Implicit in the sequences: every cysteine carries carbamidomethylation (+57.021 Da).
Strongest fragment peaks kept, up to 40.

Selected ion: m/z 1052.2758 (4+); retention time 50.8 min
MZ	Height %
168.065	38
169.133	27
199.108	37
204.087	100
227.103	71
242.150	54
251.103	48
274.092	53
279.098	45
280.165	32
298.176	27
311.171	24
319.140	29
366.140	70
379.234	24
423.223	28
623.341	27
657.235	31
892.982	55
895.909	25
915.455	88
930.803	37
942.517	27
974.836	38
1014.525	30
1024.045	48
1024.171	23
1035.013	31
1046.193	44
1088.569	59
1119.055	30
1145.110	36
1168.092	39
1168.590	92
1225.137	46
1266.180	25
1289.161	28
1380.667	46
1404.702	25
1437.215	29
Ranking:
1) GNFLAANDQELDCDILQLEYVGGISMLIVVPHKMSGMK (uncertain)
Measured neutral mass: 4205.074 Da
Assignments: b3 = 319.14; y17²⁺ = 892.98; y8 = 915.46; y18²⁺ = 942.52; y9 = 1014.53; y19²⁺ = 1024.05; y20²⁺ = 1088.57; y21²⁺ = 1145.11

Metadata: Recorded for this sample: material: plasma. Digested with trypsin. Fragmentation method: HCD.